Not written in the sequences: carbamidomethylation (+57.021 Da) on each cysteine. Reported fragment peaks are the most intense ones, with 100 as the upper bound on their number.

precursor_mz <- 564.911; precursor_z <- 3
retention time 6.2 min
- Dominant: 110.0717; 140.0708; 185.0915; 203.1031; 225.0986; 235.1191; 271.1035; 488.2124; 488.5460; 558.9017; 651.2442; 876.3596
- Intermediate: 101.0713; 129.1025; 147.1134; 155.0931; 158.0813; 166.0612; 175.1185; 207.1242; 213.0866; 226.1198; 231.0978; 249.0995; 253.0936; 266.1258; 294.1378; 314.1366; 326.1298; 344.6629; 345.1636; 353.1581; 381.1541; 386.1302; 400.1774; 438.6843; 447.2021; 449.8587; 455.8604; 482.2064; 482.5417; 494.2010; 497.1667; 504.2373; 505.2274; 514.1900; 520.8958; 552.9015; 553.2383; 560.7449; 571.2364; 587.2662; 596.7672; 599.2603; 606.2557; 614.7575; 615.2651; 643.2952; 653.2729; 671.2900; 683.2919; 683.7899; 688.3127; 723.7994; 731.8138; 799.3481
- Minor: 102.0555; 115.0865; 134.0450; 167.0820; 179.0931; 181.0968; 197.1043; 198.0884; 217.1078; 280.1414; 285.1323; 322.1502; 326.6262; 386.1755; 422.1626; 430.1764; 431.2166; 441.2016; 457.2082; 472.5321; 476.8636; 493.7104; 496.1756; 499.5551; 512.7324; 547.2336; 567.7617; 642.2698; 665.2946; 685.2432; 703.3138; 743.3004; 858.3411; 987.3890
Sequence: ETPHSHQPQHQDHD
Reliability: confident, 99%
Close rivals: none
PTMs: none
Elemental formula: C69H97N25O26
Precursor neutral mass: 1691.711 Da
Order taken from the database: E1-T2, H6-Q7, P8-Q9
Fragment annotation: 101.0713: imm. Q | 102.0555: a1 | 110.0717: imm. H | 134.0450: y1 | 197.1043: int(HS-CO) | 203.1031: a2 | 207.1242: int(PH-CO) | 213.0866: b2-H2O | 225.0986: int(HS) | 226.1198: int(QP) | 231.0978: b2 | 235.1191: int(PH) | 253.0936: y2-H2O | 266.1258: int(HQ) | 271.1035: y2 | 322.1502: int(PHS) | 326.1298: y5++ | 353.1581: int(SHQ) | 381.1541: y6-H2O++ | 386.1302: y3 | 400.1774: b7-H2O++ | 438.6843: y7++ | 447.2021: b4-H2O | 455.8604: y11+++ | 488.2124: y12+++ | 488.5460: y12+++ iso1 | 493.7104: y8-H2O++ | 494.2010: y8-NH3++ | 496.1756: y4-H2O | 497.1667: y4-NH3 | 512.7324: b9-H2O++ | 514.1900: y4 | 558.9017: precursor-H2O+++ | 571.2364: y9++ | 587.2662: int(PHSHQ) | 614.7575: y10++ | 651.2442: y5 | 671.2900: b6-H2O | 683.2919: y11++ | 683.7899: y11++ iso1 | 731.8138: y12++ | 799.3481: b7-H2O | 858.3411: y7-H2O | 876.3596: y7 | 987.3890: y8-NH3

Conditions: Organism: Homo sapiens. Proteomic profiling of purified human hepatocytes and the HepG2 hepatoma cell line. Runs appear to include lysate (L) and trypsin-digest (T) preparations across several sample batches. Experimental condition: method: Q Exactive, LC-MS/MS. Precursors were fragmented using HCD.